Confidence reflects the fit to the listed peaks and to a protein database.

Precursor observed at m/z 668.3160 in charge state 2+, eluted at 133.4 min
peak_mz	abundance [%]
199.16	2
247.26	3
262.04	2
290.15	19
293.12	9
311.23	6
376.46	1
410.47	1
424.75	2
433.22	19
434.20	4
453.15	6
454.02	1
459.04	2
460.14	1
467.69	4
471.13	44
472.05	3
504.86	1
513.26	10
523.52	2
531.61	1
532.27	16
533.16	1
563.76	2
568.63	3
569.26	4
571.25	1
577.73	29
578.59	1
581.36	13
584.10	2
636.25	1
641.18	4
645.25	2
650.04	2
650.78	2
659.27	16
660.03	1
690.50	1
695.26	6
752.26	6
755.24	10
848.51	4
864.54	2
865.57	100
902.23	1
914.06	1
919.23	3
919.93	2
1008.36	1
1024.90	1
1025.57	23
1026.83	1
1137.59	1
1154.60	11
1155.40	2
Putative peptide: [TMT6plex]-GFFNGIC[Carbamidomethyl]EY
Confidence: 99%
Modifications: a TMT 6/10/11-plex tag on the N-terminus and carbamidomethylation on C7
Precursor error: +0.5 ppm
Explained intensity: 62%
Backbone bonds with an ion: 6 of 8
Protein: Nucleoside diphosphate kinase (PAPYR_7437, A0ABQ8UFF2)
Observed mass: 1334.617 Da
Peak annotations:
y2+: 311.23
y3+: 471.13
y4+: 584.10
y5+: 641.18
y6+: 755.24
b3+: 581.36
b4+: 695.26
b5+: 752.26
b6+: 865.57
b7+: 1025.57
b8+: 1154.60
y2-H2O+: 293.12
y3-H2O+: 453.15
b6-NH3+: 848.51
precursor-H2O++: 659.27
y3-H2O+ isotope: 454.02
y3+ isotope: 472.05

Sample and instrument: The analysed material came from Paratrimastix pyriformis. For digestion, trypsin was used. The mass spectrometer used was Orbitrap Fusion, with CID as the fragmentation method. The fragment scans are low resolution (about ±0.5 m/z).